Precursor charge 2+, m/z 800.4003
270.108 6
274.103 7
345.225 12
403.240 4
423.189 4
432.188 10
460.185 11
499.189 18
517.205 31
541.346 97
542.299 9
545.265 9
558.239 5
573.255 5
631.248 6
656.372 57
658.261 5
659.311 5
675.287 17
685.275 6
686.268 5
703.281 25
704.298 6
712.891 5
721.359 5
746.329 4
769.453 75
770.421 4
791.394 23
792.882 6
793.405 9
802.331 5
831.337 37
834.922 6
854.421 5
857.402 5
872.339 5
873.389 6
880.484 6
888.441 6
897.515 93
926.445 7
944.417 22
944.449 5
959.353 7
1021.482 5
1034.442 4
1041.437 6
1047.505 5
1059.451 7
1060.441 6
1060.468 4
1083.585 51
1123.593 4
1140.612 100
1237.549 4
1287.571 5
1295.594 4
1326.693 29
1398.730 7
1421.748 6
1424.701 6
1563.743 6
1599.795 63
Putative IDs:
1. ASDWGWQIDPVGLR, very high, 99%
Modifications: none
Theoretical neutral mass: 1598.7841 Da
Protein match: 6-phospho-beta-glucosidase BglA (bglA, Q46829)
Residues the ladder does not order: A1-S2, P10-V11, G12-R14
Peak identities: 274.103: b3, 345.225: y3, 432.188: a4, 460.185: b4, 499.189: b5-H2O, 517.205: b5, 541.346: y5, 542.299: y9^2+, 656.372: y6, 675.287: a6, 685.275: b6-H2O, 703.281: b6, 721.359: y12^2+, 769.453: y7, 791.394: parent-H2O^2+, 831.337: b7, 880.484: y8-NH3, 897.515: y8, 944.417: b8, 1041.437: b9-H2O, 1059.451: b9, 1083.585: y9, 1123.593: y10-NH3, 1140.612: y10, 1237.549: b11-H2O, 1326.693: y11, 1424.701: y12-NH3, 1599.795: parent

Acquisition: Organisms in this study: Saccharomyces cerevisiae and Escherichia coli str. K-12 substr. W3110. The sample: extract: newly synthesised protein eluate (amino acid-blocked streptavidin beads). Digestion protease: trypsin. Instrument | Bruker Daltonics timsTOF series.